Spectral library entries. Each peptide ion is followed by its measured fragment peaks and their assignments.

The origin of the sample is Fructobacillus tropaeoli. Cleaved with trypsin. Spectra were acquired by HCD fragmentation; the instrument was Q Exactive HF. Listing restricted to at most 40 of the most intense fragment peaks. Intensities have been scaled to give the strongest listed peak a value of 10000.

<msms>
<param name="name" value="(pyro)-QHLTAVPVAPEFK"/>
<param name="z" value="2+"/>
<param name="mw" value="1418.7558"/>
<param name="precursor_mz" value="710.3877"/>
<m_z>56.050 70.066 72.081 74.061 84.045 84.081 86.097 89.072 101.071 104.053 110.071 120.081 129.102 130.086 136.076 147.112 173.128 200.102 200.140 201.123 212.119 212.144 213.160 218.151 221.103 249.098 268.167 294.181 303.731 334.187 362.182 445.219 463.230 516.257 520.276 534.264 541.404 591.314 633.333 787.434</m_z>
<h>1115 4724 5986 795 1165 1224 9658 857 1225 1210 1731 2472 2590 981 1949 2028 3018 944 1077 1318 10000 1853 814 1298 2327 9834 1625 2251 3467 847 4082 4343 3005 4460 5898 2878 806 1726 1127 2311</h>
<label>"" "imm P" "imm V" "imm T" "a1+" "imm K-NH3" "imm L/I" "" "imm Q" "" "imm H" "imm F" "y1-H2O+" "y1-NH3+" "" "y1+" "" "" "" "" "" "" "" "" "a2+" "b2+" "int(AVP)" "y2+" "" "a3+" "b3+" "b4-H2O+" "b4+" "b5-H2O+" "y4+" "b5+" "" "y5+" "b6+" "y7+"</label>
</msms>
Conf.: 99%

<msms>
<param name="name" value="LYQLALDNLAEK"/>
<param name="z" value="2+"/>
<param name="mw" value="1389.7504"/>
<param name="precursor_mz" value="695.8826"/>
<m_z>70.066 72.081 84.045 84.081 86.097 101.071 102.055 120.081 129.102 130.086 136.076 147.113 175.118 185.128 197.127 212.912 212.937 214.155 215.139 219.149 228.133 242.149 243.133 249.160 276.155 277.154 292.128 303.734 313.186 331.198 343.160 347.192 402.233 405.213 414.197 460.277 476.248 574.316 689.348 802.430</m_z>
<h>1072 4563 2642 842 10000 7637 668 2368 1691 714 6196 1583 548 564 754 541 2683 1259 1066 1407 789 667 2377 6187 729 2151 2100 839 567 1302 533 1245 488 3716 637 657 592 1333 1180 702</h>
<label>"" "" "imm E-H2O" "imm K-NH3" "imm L/I" "imm Q" "imm E" "" "y1-H2O+" "y1-NH3+" "imm Y" "y1+" "" "int(LA)" "" "" "" "int(QL-CO)" "" "" "int(NL)" "int(QL)" "" "a2+" "y2+" "b2+" "int(YQ)" "" "int(QLA)" "" "int(LDN)" "y3+" "" "b3+" "int(ALDN)" "y4+" "int(YQLA)" "y5+" "y6+" "y7+"</label>
</msms>
Conf.: 99%